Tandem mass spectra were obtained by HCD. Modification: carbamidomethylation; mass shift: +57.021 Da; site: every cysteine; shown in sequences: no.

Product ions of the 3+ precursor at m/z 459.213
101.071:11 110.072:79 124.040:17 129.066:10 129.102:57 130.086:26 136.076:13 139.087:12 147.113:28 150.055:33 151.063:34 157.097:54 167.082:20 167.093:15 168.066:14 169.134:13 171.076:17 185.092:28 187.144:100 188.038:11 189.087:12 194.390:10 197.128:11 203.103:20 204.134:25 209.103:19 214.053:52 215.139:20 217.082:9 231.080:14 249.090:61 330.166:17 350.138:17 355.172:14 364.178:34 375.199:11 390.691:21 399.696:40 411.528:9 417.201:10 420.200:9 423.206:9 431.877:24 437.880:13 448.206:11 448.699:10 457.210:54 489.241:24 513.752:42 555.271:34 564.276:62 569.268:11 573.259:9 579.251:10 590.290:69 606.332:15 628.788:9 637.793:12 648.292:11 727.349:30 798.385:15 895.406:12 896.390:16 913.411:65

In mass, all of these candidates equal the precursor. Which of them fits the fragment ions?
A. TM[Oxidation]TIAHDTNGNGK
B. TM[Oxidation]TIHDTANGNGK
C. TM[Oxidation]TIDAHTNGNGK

TM[Oxidation]TIDAHTNGNGK, labeled C.

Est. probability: 0.99
Explained peaks: 110.072 -> imm H, 129.102 -> y1-H2O, 130.086 -> y1-NH3, 147.113 -> y1, 185.092 -> b2-CH4SO, 187.144 -> TI-CO internal, 197.128 -> TI-H2O internal, 204.134 -> y2, 209.103 -> AH internal, 215.139 -> TI internal, 231.080 -> b2-H2O, 249.090 -> b2, 330.166 -> TID internal, 350.138 -> b3, 355.172 -> y7-H2O(2+), 364.178 -> y7(2+), 375.199 -> y4, 390.691 -> y8-H2O(2+), 399.696 -> y8(2+), 437.880 -> p-CH4SO(3+), 448.206 -> y9-H2O(2+), 448.699 -> y9-NH3(2+), 457.210 -> y9(2+), 489.241 -> y5, 513.752 -> y10(2+), 555.271 -> y11-H2O(2+), 564.276 -> y11(2+), 573.259 -> y6-NH3, 590.290 -> y6, 628.788 -> y12-H2O(2+), 637.793 -> y12(2+), 727.349 -> y7, 798.385 -> y8, 895.406 -> y9-H2O, 896.390 -> y9-NH3, 913.411 -> y9